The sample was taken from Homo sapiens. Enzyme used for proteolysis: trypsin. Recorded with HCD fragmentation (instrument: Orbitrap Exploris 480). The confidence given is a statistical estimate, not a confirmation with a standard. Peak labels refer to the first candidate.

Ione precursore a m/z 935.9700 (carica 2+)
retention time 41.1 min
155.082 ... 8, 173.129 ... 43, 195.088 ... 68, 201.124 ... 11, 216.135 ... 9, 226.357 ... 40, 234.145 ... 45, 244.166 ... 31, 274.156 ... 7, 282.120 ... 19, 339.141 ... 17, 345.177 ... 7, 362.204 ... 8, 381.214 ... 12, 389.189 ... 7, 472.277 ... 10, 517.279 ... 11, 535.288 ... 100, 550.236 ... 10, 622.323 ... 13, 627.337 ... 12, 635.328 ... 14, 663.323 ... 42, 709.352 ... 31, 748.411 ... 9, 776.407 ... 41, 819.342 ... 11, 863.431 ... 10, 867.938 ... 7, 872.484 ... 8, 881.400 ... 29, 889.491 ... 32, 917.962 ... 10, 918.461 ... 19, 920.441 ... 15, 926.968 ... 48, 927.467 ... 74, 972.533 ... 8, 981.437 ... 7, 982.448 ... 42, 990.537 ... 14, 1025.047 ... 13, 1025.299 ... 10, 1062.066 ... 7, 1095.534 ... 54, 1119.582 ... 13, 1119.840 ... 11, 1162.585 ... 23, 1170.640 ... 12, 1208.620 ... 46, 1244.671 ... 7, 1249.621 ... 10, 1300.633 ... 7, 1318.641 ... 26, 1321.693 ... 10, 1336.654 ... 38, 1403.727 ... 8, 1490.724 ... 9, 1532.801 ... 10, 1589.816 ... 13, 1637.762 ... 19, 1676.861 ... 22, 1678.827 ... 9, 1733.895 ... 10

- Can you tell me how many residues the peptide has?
  Length: 19 residues.

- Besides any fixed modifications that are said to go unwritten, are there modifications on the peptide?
  No, there is none to report.

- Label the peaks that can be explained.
  234.145 = y2 +SK | 381.214 = y3 +F | 535.288 = y5 +PG | 622.323 = y6 +S | 709.352 = y7 +S | 881.400 = y9 +GD | 982.448 = y10 +T | 1095.534 = y11 +L | 1208.620 = y12 +I | 1321.693 = y13 +I | 1532.801 = y15 +PN | 1589.816 = y16 +G | 1676.861 = y17 +S | 195.088 = b2 +HG | 282.120 = b3 +S | 339.141 = b4 +G | 550.236 = b6 +PN | 663.323 = b7 +I | 776.407 = b8 +I | 889.491 = b9 +L | 990.537 = b10 +T | 1162.585 = b12 +GD | 1249.621 = b13 +S | 1336.654 = b14 +S | 1490.724 = b16 +PG | 216.135 = y2-H2O | 517.279 = y5-H2O | 972.533 = b10-H2O | 1318.641 = b14-H2O | 635.328 = a7 | 748.411 = a8 | 926.968 = parent-H2O^2 | 155.082 = internal GP | 927.467 = parent-H2O^2 isotope

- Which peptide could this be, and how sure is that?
  HGSGPNIILTGDSSPGFSK, probability 0.99